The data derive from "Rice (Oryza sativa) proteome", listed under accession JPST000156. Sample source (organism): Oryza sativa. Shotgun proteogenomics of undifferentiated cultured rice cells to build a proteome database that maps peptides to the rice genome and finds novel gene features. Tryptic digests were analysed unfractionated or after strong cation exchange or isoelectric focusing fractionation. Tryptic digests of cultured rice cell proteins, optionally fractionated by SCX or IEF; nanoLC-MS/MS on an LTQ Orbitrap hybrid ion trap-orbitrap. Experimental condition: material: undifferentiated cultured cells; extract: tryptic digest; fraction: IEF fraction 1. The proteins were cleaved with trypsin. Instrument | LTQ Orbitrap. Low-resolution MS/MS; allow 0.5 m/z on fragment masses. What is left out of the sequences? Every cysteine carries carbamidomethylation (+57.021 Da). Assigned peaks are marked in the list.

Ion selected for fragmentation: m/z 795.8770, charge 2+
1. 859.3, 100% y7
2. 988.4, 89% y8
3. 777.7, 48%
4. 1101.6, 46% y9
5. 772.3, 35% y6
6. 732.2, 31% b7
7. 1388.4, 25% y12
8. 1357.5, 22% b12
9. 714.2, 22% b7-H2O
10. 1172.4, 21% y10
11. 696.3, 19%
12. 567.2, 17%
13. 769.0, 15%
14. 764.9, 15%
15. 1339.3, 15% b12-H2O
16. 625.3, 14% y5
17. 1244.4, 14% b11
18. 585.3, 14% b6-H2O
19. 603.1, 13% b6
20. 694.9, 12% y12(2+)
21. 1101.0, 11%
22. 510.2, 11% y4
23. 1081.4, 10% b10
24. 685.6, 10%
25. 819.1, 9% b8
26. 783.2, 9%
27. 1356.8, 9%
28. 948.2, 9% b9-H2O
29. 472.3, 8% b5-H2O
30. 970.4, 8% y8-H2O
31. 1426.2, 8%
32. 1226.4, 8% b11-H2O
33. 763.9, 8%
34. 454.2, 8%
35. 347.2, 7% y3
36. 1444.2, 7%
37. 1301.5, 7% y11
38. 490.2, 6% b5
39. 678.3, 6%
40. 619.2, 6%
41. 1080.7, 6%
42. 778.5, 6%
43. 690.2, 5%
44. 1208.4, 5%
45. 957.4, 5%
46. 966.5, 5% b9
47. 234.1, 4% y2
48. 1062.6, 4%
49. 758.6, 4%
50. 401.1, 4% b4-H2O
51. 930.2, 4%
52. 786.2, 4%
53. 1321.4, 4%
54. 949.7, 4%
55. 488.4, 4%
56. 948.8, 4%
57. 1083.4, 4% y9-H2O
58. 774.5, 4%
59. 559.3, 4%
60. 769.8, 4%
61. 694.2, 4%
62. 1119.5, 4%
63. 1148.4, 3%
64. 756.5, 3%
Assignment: TTSEALESFDYISK - almost certain
Modifications: none
Calculated monoisotopic mass: 1589.7461 Da
Precursor mass error: -4.2 ppm
Share of listed intensity explained: 67%
Cleavages seen: 11 of 13
Species: Oryza sativa
Measured neutral mass: 1589.739 Da
Order not shown by the fragments: S13-K14